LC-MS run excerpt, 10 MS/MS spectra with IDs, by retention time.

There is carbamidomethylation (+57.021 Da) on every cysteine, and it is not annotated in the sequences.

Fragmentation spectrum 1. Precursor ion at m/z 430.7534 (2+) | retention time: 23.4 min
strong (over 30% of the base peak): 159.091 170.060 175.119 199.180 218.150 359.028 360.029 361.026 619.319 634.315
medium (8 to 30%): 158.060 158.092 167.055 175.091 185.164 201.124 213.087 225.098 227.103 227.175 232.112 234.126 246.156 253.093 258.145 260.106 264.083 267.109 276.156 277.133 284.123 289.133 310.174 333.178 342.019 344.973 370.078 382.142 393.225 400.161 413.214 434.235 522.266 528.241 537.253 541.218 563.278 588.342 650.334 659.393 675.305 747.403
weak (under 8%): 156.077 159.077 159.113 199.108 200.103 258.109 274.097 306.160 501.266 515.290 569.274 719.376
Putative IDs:
#1 LKPEFAR (0.95)
Fragment annotation: y1-NH3 158.092, y1 175.119, y2 246.156, y3 393.225, y4 522.266, y5 619.319

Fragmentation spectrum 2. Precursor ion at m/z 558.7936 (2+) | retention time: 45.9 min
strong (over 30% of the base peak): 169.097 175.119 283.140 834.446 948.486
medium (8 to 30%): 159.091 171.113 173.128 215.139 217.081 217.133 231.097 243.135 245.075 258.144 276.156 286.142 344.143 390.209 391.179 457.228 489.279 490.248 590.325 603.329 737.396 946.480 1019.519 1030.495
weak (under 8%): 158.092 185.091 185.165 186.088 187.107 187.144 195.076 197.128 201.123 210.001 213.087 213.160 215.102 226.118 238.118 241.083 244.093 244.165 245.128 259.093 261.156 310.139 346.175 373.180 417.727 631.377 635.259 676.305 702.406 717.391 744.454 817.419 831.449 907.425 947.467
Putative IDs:
#1 AVDEVLVDEK (0.90)
Fragment annotation: b2 171.113, a3 258.144, y2 276.156, b3 286.142, y3 391.179, y4 490.248, y5 603.329, y6 702.406, y7 831.449, y8 946.480

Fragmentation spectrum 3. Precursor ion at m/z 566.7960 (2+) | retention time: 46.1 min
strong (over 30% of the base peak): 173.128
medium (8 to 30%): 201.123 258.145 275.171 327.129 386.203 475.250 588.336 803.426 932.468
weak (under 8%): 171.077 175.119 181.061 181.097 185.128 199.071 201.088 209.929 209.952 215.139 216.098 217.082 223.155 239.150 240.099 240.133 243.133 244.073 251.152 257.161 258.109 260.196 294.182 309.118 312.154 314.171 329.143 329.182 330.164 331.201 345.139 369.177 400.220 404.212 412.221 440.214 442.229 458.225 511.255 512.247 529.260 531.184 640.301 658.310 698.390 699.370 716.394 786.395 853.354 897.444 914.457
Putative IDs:
#1 SLESQLAEQK (0.99)
Fragment annotation: a2 173.128, internal LA 185.128, internal ES-H2O 199.071, internal AE 201.088, b2 201.123, internal LE-CO 215.139, internal SQ 216.098, internal ES 217.082, internal EQ-H2O 240.099, internal LE 243.133, y2-H2O 257.161, internal EQ 258.109, y2-NH3 258.145, y2 275.171, b3-H2O 312.154, internal LAE 314.171, internal ESQ-H2O 327.129, internal AEQ 329.143, internal SQL 329.182, b3 330.164, internal ESQ 345.139, y3-H2O 386.203, internal SQLA 400.220, y3 404.212, internal QLAE 442.229, y4-NH3 458.225, y4 475.250, y5 588.336, y6-NH3 699.370, y6 716.394, y7-NH3 786.395, y7 803.426, y8-H2O 914.457, y8 932.468

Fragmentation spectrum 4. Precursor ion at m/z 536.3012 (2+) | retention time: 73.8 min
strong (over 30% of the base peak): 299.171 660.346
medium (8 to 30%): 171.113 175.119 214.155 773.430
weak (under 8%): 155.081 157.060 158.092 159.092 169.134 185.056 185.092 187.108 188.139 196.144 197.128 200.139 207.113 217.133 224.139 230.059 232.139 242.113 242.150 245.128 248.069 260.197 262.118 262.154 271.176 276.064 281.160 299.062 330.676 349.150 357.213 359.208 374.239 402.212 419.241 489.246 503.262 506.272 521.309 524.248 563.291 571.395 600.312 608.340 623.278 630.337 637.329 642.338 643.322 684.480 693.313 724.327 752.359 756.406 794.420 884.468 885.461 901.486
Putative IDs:
#1 GIQIPGSPFR (0.99)
Fragment annotation: internal PG 155.081, y1-NH3 158.092, b2 171.113, y1 175.119, internal SP 185.092, internal IQ-CO 214.155, internal PF-CO 217.133, internal PGS 242.113, internal IQ 242.150, internal PF 245.128, a3 271.176, b3-H2O 281.160, b3 299.171, y6 2+ 330.676, y3-NH3 402.212, y3 419.241, y4-NH3 489.246, y4 506.272, y5 563.291, y6-H2O 642.338, y6-NH3 643.322, y6 660.346, y7-NH3 756.406, y7 773.430, y8-NH3 884.468, y8 901.486

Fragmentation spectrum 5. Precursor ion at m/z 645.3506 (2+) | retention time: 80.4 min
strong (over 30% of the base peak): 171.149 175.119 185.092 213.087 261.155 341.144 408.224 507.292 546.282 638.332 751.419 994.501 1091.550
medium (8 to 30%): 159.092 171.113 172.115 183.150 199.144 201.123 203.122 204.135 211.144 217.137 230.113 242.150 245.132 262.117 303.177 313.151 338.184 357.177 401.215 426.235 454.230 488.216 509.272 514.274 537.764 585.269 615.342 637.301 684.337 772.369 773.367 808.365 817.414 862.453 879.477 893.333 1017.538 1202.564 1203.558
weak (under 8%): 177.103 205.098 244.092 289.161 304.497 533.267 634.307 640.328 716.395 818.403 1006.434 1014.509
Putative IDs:
#1 VVPDQLMVFGGK (0.99)
Fragment annotation: a2 171.149, internal FG-CO 177.103, internal PD-CO 185.092, b2 199.144, y2 204.135, internal FG 205.098, internal PD 213.087, internal LM-CO 217.137, internal QL 242.150, internal DQ 244.092, internal LM 245.132, y3 261.155, internal FGG 262.117, internal PDQ 341.144, internal DQL 357.177, y4 408.224, internal PDQL 454.230, internal DQLM 488.216, y5 507.292, y10-NH3 2+ 537.764, y10 2+ 546.282, internal PDQLM 585.269, y6 638.332, internal PDQLMV 684.337, y7 751.419, y8-NH3 862.453, y8 879.477, y9 994.501, y10 1091.550

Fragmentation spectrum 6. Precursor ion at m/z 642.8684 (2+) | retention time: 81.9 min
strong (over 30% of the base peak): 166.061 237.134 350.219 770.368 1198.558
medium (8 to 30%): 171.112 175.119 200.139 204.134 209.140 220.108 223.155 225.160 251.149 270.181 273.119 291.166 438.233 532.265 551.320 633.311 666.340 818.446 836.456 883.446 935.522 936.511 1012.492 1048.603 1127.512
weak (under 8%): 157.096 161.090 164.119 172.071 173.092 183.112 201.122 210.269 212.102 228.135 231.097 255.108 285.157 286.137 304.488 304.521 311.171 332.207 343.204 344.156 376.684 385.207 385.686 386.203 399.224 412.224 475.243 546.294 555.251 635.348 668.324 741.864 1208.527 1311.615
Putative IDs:
#1 VHLVGIDLFSGK (0.99)
Fragment annotation: y2 204.134, a2 209.140, b2 237.134, internal LVG 270.181, internal GID 286.137, y3 291.166, b3-H2O 332.207, b3 350.219, internal VGID 385.207, internal GIDL 399.224, y4 438.233, y5 551.320, y6 666.340, y8-H2O 818.446, y8 836.456, y9 935.522, y10 1048.603

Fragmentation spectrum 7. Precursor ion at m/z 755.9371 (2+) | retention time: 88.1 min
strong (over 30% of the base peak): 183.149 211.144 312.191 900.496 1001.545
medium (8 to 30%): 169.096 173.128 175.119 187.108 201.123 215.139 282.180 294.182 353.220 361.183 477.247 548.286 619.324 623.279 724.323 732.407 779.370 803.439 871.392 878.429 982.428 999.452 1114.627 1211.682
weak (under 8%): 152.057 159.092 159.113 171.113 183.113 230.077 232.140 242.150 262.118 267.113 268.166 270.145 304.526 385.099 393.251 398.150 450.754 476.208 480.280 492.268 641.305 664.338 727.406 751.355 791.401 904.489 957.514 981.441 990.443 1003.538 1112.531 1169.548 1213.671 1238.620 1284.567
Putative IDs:
#1 VSLPLTPALAACGLK (0.99)
Fragment annotation: a2 159.113, b2-H2O 169.096, b2 187.108, internal TPA 270.145, b3-H2O 282.180, internal PLT-H2O 294.182, internal PLT 312.191, internal PALA 353.220, y9 2+ 450.754, y4 477.247, internal PLTPA 480.280, y10-H2O 2+ 492.268, y5 548.286, y6 619.324, y7 732.407, y8 803.439, y9 900.496, y10 1001.545, y11 1114.627, y12 1211.682

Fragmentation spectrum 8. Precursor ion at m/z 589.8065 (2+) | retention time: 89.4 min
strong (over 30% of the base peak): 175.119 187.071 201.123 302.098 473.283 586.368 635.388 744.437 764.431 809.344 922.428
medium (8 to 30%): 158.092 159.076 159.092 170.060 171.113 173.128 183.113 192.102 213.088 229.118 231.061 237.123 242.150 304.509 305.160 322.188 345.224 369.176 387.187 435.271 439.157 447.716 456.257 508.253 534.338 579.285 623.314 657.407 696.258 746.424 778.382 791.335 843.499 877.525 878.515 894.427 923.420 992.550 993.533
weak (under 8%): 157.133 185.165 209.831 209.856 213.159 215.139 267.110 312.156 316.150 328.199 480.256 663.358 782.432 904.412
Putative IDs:
#1 ADDLETVLFR (0.99)
Fragment annotation: y1-NH3 158.092, a2 159.076, internal TV-CO 173.128, y1 175.119, internal TV-H2O 183.113, internal VL-CO 185.165, b2 187.071, internal TV 201.123, internal VL 213.159, internal DL 229.118, internal DD 231.061, b3 302.098, y2-NH3 305.160, y2 322.188, y3 435.271, y4 534.338, y5 635.388, y6-H2O 746.424, y6 764.431, y8 992.550

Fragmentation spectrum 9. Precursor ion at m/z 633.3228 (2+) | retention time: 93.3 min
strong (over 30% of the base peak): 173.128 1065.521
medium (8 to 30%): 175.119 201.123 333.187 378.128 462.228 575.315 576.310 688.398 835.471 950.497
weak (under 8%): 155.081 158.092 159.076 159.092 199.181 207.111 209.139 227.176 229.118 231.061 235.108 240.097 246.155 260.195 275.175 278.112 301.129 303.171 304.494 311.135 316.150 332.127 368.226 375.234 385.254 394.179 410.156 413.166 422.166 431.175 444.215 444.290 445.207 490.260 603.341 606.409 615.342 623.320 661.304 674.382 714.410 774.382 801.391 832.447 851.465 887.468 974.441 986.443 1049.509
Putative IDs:
#1 SLDDFLLESAR (0.99)
Fragment annotation: y1-NH3 158.092, internal SA 159.076, a2 173.128, y1 175.119, internal LL-CO 199.181, b2 201.123, internal LL 227.176, internal LD 229.118, internal DD 231.061, y2 246.155, b3 316.150, y3 333.187, internal DDF 378.128, b4-H2O 413.166, b4 431.175, y4-H2O 444.215, y4-NH3 445.207, y4 462.228, y5 575.315, y6 688.398, y7 835.471, y8 950.497, y9 1065.521

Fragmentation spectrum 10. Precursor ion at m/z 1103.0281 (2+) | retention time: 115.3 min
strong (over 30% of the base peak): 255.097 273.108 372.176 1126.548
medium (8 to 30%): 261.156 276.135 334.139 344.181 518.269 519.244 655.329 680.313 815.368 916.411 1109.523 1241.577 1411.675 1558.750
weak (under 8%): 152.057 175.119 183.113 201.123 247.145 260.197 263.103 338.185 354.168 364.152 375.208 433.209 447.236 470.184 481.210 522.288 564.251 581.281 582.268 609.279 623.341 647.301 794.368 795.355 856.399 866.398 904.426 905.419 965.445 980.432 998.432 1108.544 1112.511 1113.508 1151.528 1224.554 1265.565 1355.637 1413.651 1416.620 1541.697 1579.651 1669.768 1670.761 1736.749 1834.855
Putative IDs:
#1 [+42.0106]-TEVFQFGVEPITCHAWNK (0.98)
Fragment annotation: internal VF 247.145, b2-H2O 255.097, y2 261.156, b2 273.108, internal FQ 276.135, a3 344.181, b3-H2O 354.168, b3 372.176, internal FGVE 433.209, y3 447.236, internal TCHA 470.184, y4 518.269, b4 519.244, internal PITCH 609.279, b5 647.301, y5 655.329, b6 794.368, y6 815.368, y7 916.411, y9-H2O 1108.544, y9-NH3 1109.523, y9 1126.548, y12 1411.675, y13 1558.750, b14-H2O 1669.768, b14-NH3 1670.761

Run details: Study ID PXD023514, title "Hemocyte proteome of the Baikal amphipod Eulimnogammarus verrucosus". Sample details: organism: Eulimnogammarus verrucosus; material: hemocytes. Digest: trypsin. Spectra were acquired on Q Exactive.